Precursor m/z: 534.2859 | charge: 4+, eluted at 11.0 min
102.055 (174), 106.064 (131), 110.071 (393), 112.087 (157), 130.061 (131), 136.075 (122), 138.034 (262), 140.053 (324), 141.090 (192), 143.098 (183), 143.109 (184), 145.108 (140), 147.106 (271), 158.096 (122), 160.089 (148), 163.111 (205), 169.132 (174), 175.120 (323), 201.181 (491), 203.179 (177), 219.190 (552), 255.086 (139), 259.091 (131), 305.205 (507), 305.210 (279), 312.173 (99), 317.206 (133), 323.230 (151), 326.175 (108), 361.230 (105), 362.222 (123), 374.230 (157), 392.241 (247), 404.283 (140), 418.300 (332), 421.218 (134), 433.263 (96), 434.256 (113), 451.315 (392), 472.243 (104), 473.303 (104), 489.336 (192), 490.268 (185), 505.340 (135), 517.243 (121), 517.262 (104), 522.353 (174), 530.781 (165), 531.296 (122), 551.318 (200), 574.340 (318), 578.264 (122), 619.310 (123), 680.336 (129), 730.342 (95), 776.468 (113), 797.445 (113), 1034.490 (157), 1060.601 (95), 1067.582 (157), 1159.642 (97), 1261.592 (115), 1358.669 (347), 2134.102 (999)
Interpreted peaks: 175.120 [y1 +R]; 490.268 [y4 +EVS]; 619.310 [y5 +E]; 517.243 [y8^2+ +ERE]; 1261.592 [y10 +VE]; 1358.669 [y11 +P]; 418.300 [b1 +(+304.21)-L]; 489.336 [b2 +A]; 776.468 [b4 +MR]; 551.318 [b7^2+ +PVE]; 158.096 [y1-NH3]; 472.243 [y4-H2O]; 730.342 [y6-H2O]; 102.055 [imm(E)]; 112.087 [imm(R-NH3)]
Peptide: (+304.21)-LAMRPVEEREEEVSR, confident, 99%
Chemical formula: C82[13C]7H152N27[15N]O30S; Calculated mass: 2133.1155 Da; Precursor error: -0.5 ppm; Bond coverage: 8 of 14; Stretches of unproven order: M3-R4, V6-E7, E8-E10, E12-S14

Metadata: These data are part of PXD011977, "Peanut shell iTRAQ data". The sample analysed here came from Arachis hypogaea. Protease used: trypsin. Spectra were acquired on TripleTOF 5600.